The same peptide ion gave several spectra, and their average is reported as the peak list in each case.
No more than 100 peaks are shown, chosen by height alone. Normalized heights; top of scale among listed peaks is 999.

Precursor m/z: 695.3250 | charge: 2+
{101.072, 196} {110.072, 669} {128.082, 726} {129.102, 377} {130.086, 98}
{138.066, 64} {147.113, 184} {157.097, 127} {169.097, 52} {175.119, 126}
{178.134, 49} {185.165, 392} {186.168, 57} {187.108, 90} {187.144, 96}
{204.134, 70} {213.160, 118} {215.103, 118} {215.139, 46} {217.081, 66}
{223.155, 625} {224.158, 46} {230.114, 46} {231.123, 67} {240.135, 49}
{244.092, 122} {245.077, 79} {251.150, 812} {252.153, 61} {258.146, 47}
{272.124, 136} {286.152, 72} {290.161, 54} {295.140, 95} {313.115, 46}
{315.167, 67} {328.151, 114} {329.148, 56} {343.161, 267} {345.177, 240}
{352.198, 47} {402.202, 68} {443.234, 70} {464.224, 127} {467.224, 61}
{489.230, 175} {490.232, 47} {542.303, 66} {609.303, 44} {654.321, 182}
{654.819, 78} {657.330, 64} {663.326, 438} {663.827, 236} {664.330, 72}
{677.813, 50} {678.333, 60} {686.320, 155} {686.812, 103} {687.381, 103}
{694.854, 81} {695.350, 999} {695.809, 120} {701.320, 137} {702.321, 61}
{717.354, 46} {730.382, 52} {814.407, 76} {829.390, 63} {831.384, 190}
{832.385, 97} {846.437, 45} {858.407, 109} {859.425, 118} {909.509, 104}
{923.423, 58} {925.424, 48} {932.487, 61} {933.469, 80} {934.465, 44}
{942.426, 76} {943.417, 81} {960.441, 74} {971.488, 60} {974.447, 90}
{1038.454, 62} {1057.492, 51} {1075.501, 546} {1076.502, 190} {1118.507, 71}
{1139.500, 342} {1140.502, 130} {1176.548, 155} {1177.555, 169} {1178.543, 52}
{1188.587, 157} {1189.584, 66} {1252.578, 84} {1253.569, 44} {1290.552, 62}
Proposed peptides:
* HLTDENASISM[+15.9949]R, probability 99%
Formula: C55H92N18O22S
Monoisotopic mass: 1388.6354 Da
Share of listed intensity explained: 38%
Protein match: DNA-directed RNA polymerase subunit alpha (rpoA, P0A7Z4)
Location: 132-143
Residues whose order the peaks leave open: E5-A7, S8-M11
What each peak is:
imm. H 110.072
y1 175.119
a2 223.155
a2 13C 224.158
b2 251.150
b2 13C 252.153
b3 352.198
b4 467.224
y5 609.303
parent-CH4SO++ 663.326
parent-CH4SO++ 13C 663.827
parent-CH4SO++ 13C2 664.330
parent-H2O++ 686.320
parent-NH3++ 686.812
y7-CH4SO 730.382
y8-CH4SO 859.425
y8 923.423
y9-CH4SO 974.447
y9 1038.454
y10-CH4SO 1075.501
y10-CH4SO 13C 1076.502
y10 1139.500
y10 13C 1140.502
y11-CH4SO 1188.587
y11-CH4SO 13C 1189.584
y11 1252.578
y11 13C 1253.569

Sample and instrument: Species of origin: Escherichia coli. These are HCD spectra.